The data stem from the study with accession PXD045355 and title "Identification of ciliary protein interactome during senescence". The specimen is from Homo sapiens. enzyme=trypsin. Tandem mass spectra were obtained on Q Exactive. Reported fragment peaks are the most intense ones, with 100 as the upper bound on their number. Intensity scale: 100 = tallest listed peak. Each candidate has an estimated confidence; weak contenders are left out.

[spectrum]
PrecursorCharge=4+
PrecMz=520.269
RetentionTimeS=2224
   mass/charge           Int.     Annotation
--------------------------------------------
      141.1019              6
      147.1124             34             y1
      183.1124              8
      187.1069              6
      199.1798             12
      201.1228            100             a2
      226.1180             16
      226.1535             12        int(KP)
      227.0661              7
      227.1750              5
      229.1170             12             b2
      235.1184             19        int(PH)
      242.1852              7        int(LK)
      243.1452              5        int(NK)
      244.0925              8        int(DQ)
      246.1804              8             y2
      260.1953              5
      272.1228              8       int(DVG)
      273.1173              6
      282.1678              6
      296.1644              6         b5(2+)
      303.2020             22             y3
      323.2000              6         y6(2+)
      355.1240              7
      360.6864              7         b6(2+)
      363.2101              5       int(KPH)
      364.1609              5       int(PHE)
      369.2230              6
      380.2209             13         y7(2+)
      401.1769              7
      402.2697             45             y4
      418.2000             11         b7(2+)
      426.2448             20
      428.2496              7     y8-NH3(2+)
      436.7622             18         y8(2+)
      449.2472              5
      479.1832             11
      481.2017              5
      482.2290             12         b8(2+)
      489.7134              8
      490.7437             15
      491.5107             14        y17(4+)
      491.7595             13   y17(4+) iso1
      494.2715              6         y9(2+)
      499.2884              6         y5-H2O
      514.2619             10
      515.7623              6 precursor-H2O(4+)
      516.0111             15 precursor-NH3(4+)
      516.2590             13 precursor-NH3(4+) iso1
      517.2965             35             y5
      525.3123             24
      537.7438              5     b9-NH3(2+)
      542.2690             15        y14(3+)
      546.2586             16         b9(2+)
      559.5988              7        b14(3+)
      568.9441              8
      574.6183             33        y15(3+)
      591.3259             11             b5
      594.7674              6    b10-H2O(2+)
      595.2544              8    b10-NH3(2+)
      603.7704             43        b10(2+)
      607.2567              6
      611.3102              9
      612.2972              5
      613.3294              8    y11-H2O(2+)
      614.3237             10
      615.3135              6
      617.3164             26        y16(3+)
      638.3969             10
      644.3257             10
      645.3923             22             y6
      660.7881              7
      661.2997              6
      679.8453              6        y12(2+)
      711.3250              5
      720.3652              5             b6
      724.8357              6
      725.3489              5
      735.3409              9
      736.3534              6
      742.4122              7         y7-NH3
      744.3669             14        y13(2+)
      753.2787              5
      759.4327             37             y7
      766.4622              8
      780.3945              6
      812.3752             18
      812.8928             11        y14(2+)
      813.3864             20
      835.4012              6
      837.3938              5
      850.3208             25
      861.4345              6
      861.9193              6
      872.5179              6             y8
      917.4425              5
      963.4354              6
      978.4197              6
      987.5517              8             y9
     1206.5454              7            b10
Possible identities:
  DLKPHEDQQDINKDVGVK | firm
PTMs: none
Chemical formula: C88H144N26O32
Theoretical neutral mass: 2077.0440 Da
Explained intensity: 65%
Cleavages seen: 17 of 17
Protein's organism: Homo sapiens